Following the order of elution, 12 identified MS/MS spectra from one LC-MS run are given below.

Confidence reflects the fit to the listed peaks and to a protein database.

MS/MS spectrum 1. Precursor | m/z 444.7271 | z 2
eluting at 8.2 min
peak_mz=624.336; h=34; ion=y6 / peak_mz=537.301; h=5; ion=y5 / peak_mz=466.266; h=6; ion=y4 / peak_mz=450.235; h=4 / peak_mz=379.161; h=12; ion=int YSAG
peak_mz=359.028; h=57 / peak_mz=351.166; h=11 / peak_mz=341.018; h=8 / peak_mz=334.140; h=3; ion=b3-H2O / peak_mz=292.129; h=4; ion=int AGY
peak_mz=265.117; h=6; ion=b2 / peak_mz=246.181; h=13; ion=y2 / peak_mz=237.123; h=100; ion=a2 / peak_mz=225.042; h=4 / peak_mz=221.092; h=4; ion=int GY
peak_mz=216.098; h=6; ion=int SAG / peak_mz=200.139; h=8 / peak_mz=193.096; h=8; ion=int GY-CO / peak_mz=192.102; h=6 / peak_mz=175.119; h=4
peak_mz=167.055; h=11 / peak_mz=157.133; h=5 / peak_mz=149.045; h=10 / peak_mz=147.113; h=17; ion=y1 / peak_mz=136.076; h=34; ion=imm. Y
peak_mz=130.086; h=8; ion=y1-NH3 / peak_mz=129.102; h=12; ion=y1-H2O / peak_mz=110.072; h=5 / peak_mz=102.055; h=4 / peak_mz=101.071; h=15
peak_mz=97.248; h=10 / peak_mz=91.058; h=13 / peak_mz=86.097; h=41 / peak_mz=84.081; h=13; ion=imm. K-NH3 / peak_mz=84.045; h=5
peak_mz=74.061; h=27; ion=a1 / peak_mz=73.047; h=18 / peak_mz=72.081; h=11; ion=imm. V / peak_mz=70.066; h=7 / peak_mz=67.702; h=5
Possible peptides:
  TYSAGYVK, probability 99%
Monoisotopic mass: 887.4389 Da | Mass error: +0.9 ppm | Cleavages seen: 5 of 7 | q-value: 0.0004 | From protein: Vitellogenin B (A0A4Y5R7W2)

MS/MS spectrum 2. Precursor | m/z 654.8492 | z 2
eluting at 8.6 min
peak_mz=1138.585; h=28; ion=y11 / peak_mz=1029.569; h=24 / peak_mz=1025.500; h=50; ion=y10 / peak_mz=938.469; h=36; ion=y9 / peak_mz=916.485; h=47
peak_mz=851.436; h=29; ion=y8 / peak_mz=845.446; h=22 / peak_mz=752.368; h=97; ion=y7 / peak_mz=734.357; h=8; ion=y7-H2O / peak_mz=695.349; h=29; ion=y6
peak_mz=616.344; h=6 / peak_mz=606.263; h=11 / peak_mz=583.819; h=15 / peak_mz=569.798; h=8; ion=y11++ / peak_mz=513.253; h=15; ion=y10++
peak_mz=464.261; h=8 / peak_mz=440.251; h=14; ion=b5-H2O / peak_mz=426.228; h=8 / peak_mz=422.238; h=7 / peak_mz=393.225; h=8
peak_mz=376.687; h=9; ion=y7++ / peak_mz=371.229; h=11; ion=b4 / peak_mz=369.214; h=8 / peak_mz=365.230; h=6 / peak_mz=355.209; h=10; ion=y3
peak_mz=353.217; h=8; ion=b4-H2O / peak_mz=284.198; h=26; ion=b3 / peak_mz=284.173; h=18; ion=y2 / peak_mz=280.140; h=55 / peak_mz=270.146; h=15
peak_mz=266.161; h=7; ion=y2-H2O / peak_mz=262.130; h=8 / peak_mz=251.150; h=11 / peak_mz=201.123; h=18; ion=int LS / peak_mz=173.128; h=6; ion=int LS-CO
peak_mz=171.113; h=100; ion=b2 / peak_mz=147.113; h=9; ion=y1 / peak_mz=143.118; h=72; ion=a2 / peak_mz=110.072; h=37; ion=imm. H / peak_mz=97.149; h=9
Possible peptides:
  AVLSSVGPNEAHK, probability 99%
Monoisotopic mass: 1307.6834 Da | Mass error: +0.4 ppm | Cleavages seen: 9 of 12 | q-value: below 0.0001 | From protein: Vitellogenin B (A0A4Y5R7W2)

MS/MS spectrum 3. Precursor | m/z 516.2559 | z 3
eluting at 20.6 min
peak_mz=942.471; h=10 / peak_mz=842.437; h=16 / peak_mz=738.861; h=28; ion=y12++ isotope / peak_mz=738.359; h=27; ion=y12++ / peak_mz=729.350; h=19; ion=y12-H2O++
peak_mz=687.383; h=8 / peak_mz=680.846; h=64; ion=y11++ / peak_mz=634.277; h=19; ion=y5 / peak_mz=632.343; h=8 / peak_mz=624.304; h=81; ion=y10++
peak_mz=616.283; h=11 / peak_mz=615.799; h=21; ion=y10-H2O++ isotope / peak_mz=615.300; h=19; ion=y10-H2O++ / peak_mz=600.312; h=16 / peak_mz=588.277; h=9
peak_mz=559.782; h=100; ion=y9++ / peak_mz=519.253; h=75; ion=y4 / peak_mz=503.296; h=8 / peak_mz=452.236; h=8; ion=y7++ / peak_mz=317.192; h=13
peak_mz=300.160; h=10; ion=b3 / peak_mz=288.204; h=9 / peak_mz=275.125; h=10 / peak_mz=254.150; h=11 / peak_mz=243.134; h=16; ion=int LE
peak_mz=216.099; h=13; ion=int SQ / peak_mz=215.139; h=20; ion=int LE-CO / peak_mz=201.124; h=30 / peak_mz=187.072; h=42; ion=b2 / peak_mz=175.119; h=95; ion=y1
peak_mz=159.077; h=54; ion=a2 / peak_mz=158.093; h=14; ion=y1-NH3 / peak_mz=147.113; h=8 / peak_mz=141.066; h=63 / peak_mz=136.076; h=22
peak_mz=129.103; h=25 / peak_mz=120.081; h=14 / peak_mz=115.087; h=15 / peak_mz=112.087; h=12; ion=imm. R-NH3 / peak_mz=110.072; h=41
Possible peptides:
  ADLESQLRDTQDR, probability 99%
Monoisotopic mass: 1545.7383 Da | Mass error: +4.9 ppm | Cleavages seen: 8 of 12 | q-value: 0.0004 | From protein: Myosin heavy chain isoform L (Mhc, A0A1B1NJ80)

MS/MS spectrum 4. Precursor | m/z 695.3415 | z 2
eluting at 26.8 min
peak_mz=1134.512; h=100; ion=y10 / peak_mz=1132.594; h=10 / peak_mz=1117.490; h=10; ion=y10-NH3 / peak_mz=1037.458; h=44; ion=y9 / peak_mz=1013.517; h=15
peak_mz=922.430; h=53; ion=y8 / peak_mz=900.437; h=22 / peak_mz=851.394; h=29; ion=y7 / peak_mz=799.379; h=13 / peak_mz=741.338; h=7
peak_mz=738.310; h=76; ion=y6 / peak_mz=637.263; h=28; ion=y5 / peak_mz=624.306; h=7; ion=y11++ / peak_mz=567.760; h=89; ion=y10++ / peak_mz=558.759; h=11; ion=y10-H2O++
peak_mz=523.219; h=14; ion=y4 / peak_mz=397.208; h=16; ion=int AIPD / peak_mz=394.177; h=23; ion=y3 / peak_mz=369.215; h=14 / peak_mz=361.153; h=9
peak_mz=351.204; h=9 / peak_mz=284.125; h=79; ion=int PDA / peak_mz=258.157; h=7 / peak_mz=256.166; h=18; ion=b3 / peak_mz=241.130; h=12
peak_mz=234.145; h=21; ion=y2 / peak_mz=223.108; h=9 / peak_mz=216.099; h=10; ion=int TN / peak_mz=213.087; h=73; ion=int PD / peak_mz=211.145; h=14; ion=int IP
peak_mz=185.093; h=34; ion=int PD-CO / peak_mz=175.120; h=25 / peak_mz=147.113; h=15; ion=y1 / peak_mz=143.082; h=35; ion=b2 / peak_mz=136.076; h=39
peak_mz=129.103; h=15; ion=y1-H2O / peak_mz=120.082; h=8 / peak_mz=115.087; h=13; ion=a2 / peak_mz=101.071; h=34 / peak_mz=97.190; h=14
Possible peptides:
  AAIPDALTNEC[Carbamidomethyl]SK, probability 99%
Monoisotopic mass: 1388.6606 Da | Mass error: +5.7 ppm | Cleavages seen: 11 of 12 | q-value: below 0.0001

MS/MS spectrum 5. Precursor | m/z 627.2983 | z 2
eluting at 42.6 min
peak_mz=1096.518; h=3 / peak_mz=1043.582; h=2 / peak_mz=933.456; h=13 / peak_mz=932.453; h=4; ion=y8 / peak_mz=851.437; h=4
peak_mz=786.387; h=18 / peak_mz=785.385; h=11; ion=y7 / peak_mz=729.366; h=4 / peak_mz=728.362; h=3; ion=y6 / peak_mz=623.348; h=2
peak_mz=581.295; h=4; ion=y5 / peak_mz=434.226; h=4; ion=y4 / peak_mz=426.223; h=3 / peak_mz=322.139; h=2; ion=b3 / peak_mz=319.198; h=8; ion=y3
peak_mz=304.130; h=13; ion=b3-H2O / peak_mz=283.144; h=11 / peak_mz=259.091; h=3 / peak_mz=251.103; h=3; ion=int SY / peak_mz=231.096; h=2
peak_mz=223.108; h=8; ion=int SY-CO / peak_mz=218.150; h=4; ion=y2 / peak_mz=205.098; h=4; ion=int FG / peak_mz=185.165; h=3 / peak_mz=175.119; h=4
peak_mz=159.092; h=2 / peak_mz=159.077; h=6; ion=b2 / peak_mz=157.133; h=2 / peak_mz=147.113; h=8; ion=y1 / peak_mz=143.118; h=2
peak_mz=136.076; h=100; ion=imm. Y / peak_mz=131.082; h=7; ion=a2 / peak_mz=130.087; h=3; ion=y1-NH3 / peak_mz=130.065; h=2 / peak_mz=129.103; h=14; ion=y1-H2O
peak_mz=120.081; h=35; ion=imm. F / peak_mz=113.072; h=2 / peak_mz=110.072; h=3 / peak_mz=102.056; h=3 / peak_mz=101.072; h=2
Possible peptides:
  ASYFGFFDTAK, probability 99%
Monoisotopic mass: 1252.5764 Da | Mass error: +4.5 ppm | Cleavages seen: 9 of 10 | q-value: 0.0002 | From protein: Uncharacterized protein (GEV33_013914, A0A8J6H6Z1)

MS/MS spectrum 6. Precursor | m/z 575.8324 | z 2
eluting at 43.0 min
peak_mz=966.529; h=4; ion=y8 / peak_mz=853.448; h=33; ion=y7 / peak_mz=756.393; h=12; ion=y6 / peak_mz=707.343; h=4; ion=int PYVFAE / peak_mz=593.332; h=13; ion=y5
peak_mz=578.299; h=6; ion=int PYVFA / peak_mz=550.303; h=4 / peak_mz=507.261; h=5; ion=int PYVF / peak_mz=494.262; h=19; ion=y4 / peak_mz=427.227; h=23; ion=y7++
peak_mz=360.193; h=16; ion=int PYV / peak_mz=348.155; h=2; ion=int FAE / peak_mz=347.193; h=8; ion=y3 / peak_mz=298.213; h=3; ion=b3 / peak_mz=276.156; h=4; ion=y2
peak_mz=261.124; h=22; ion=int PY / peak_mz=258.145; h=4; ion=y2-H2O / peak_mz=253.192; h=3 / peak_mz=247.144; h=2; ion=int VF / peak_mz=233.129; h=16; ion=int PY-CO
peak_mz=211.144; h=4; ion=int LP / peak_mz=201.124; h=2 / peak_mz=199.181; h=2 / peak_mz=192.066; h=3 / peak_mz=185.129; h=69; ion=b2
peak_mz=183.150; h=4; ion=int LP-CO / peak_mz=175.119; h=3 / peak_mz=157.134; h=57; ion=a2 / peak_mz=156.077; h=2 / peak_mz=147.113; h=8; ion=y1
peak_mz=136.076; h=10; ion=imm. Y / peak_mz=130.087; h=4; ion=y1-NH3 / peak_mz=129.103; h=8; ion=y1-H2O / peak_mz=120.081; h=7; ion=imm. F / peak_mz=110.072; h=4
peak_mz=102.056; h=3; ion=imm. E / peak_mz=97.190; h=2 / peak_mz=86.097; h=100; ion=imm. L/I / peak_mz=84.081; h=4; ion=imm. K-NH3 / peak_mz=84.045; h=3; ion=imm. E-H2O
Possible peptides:
  ALLPYVFAEK, probability 99%
Monoisotopic mass: 1149.6434 Da | Mass error: +5.9 ppm | Cleavages seen: 8 of 9 | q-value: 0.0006

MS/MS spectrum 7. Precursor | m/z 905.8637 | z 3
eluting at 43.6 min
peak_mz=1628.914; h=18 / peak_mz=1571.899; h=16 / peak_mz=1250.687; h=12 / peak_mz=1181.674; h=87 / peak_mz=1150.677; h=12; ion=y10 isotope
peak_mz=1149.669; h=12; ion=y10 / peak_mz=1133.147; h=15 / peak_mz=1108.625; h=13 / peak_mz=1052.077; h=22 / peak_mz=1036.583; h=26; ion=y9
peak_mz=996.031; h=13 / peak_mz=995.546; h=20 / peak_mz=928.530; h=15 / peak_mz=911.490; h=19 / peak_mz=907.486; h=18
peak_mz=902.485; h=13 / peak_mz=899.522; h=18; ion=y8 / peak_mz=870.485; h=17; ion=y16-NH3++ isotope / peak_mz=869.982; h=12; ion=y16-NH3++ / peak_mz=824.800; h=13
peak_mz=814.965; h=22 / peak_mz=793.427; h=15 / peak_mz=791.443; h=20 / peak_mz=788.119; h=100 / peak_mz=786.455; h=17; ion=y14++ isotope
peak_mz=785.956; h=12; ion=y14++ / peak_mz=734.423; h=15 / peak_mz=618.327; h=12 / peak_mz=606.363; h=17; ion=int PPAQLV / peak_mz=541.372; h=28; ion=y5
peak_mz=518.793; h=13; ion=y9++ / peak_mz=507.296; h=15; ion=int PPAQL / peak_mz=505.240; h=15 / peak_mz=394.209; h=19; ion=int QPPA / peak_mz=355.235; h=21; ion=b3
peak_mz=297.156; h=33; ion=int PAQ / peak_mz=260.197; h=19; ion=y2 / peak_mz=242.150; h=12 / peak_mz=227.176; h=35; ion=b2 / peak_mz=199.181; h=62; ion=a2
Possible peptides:
  LIQPPAQLVQGPPQVIHEQTPALIK, probability 90%
Monoisotopic mass: 2714.5483 Da | Mass error: +7.7 ppm | Cleavages seen: 8 of 24 | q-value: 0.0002 | From protein: Cuticle protein 79, isoform A (P45586)

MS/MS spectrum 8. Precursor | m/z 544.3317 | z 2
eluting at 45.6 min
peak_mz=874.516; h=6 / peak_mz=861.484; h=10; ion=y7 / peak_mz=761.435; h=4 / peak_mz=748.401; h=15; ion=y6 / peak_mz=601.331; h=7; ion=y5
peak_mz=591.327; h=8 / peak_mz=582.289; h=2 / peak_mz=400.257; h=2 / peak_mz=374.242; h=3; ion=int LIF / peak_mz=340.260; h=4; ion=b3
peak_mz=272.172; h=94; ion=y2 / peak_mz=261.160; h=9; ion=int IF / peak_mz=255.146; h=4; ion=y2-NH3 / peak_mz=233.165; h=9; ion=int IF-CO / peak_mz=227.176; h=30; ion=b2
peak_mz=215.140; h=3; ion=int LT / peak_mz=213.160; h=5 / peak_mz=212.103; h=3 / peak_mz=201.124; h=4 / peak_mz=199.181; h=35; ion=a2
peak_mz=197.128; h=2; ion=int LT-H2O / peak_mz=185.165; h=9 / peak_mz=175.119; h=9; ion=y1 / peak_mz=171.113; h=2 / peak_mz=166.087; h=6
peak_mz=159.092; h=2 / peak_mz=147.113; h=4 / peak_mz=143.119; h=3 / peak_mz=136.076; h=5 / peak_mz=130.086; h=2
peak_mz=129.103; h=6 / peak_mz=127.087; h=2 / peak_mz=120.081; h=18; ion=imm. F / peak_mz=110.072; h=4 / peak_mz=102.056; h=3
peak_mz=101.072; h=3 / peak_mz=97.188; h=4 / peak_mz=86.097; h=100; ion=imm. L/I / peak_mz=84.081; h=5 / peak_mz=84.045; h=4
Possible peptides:
  LLIFLTDPR, probability 99%
Monoisotopic mass: 1086.6437 Da | Mass error: +4.7 ppm | Cleavages seen: 5 of 8 | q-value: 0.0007 | From protein: Cytochrome P450 CYP4G102 (A0A1B1W254)

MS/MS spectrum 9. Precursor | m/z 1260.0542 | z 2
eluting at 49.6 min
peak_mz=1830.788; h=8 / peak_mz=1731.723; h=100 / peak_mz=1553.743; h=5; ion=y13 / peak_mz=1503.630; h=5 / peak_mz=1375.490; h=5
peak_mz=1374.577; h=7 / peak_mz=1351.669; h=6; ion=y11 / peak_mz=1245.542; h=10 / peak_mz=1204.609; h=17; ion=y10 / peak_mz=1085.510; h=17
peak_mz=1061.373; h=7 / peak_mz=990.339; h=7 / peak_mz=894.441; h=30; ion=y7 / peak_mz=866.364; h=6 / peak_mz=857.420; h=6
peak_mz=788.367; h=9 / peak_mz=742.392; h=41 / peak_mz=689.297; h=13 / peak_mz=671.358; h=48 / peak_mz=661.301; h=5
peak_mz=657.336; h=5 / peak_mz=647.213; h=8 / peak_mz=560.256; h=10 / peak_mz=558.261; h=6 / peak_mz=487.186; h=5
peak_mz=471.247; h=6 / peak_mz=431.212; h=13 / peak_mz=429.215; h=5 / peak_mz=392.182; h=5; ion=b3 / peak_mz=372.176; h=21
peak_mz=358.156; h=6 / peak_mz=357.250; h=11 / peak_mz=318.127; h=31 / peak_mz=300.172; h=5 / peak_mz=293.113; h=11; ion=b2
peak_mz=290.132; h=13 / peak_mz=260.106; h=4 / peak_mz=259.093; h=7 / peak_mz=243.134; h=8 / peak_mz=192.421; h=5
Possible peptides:
  YEVC[Carbamidomethyl]VDAESDFPNVPYMNLEK, probability 90%
Monoisotopic mass: 2518.1032 Da | Mass error: -3.7 ppm | Cleavages seen: 6 of 20 | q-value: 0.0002 | From protein: Vitellogenin B (A0A4Y5R7W2)

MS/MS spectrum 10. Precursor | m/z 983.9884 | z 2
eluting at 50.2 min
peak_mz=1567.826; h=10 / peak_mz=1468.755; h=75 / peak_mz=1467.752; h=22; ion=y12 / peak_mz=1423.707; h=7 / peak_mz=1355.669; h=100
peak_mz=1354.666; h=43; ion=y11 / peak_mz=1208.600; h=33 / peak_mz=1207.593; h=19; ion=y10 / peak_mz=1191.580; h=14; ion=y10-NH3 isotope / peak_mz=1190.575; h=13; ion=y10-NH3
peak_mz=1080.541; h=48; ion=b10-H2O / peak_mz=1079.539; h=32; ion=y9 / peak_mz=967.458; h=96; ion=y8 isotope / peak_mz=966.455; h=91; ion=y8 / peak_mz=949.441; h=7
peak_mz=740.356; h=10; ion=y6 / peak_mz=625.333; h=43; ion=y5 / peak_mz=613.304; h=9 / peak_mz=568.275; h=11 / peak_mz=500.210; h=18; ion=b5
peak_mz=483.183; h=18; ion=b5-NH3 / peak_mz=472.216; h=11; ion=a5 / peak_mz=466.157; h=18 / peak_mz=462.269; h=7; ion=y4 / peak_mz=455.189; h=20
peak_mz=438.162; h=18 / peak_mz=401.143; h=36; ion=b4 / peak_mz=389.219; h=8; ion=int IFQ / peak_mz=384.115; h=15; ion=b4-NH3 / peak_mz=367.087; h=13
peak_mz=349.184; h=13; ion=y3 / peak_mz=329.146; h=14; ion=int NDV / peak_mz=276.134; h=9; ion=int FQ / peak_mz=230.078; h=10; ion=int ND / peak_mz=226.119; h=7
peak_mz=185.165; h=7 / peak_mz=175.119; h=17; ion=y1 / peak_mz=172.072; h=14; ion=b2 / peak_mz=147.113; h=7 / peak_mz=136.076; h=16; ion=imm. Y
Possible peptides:
  GNNDVIFQLPEDYLSSR, probability 99%
Monoisotopic mass: 1965.9432 Da | Mass error: +9.7 ppm | Cleavages seen: 12 of 16 | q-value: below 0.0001 | From protein: Pro-phenoloxidase 2 (PPO2, C0LV92)

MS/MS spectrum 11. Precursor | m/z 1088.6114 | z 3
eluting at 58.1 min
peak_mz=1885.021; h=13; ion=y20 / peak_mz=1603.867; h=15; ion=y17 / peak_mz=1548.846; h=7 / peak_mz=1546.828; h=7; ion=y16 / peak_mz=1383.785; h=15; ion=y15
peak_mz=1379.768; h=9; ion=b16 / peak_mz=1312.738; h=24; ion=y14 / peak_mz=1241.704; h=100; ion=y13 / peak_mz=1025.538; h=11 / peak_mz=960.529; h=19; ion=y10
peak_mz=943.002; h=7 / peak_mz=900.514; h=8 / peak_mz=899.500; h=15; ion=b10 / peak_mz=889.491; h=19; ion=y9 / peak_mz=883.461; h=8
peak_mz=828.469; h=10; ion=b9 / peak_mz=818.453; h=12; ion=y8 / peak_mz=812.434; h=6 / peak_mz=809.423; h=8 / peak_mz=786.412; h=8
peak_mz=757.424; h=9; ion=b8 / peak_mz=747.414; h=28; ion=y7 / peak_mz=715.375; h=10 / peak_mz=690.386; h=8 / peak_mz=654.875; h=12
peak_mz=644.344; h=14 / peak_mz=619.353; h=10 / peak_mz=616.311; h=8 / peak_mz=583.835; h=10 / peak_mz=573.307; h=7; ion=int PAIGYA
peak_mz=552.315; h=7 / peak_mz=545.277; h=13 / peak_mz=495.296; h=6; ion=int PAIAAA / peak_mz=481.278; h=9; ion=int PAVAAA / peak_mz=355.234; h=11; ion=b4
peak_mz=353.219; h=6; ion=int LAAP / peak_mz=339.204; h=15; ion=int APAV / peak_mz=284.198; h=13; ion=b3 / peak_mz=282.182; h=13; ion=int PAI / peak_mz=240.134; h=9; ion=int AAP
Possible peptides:
  VLAAPAAYAAPAVAAAPAIGYAAPAIAAAPALGYAR, probability 90%
Monoisotopic mass: 3262.7867 Da | Mass error: +7.9 ppm | Cleavages seen: 15 of 35 | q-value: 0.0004 | From protein: Cuticle protein 38 (P04375)

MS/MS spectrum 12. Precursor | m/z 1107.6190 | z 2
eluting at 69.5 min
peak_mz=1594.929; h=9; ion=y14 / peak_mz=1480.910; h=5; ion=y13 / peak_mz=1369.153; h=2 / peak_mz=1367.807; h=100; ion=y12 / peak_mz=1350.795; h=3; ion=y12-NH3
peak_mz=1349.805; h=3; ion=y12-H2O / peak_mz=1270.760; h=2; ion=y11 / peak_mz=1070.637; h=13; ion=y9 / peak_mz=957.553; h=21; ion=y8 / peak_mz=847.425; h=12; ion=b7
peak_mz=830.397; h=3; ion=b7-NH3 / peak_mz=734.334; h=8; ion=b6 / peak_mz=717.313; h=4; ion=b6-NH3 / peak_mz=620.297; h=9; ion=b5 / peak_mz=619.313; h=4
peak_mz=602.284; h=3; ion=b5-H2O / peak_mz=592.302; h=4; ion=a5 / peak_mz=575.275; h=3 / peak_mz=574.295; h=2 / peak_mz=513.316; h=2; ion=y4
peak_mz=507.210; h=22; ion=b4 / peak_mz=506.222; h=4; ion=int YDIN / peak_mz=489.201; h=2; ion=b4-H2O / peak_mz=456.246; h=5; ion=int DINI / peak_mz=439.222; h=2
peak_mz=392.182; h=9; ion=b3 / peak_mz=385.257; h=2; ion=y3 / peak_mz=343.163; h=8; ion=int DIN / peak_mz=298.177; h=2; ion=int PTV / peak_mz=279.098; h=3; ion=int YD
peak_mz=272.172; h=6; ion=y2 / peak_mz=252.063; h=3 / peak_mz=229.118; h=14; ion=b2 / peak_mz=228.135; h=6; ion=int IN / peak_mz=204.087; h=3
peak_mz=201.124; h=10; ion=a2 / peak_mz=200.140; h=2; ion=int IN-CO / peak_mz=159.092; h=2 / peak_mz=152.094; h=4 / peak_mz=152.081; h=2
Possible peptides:
  DLYDINIPTVLPSFIQLPR, probability 99%
Monoisotopic mass: 2213.2096 Da | Mass error: +6.2 ppm | Cleavages seen: 12 of 18 | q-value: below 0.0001 | From protein: Apolipophorins (Q9U943)

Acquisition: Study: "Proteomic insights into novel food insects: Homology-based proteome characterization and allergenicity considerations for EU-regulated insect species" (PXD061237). Dried whole insects milled to powder; heterogeneous phase digestion with trypsin after TCEP reduction and IAA alkylation; nano-HPLC C18 (short 12 min or long 92 min gradient), Q Exactive DDA top 10. Experimental condition: material: dried whole insect powder. Proteins were subjected to digestion with trypsin. Tandem mass spectra were obtained on Q Exactive HF.